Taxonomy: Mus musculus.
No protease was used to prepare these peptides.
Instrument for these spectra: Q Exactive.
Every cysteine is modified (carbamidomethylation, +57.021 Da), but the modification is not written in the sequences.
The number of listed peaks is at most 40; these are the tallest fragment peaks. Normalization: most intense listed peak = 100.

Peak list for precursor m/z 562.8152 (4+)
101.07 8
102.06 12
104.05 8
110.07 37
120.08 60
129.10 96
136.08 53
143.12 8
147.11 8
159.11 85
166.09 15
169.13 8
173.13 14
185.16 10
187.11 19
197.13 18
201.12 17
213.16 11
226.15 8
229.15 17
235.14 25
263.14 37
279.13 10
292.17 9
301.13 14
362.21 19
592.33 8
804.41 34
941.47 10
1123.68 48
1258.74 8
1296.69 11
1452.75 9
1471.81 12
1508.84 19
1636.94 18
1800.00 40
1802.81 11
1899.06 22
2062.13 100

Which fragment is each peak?
147.11 y1 +K; 592.33 y6; 804.41 y8 +PD; 941.47 y9 +H; 1296.69 y12 +KQV; 1508.84 y14 +VL; 1636.94 y15 +K; 1800.00 y16 +Y; 1899.06 y17 +V; 2062.13 y18 +Y; 187.11 b2 +SV; 129.10 y1-H2O; 159.11 a2; 173.13 int(IS-CO); 185.16 int(VL-CO); 201.12 int(IS); 213.16 int(VL); 235.14 int(VY-CO); 263.14 int(VY); 292.17 int(YK); 362.21 int(VYV); 101.07 Q immonium; 110.07 H immonium; 136.08 Y immonium

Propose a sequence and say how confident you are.
SVYVYKVLKQVHPDTGISSK [99%]

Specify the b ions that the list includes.
b2.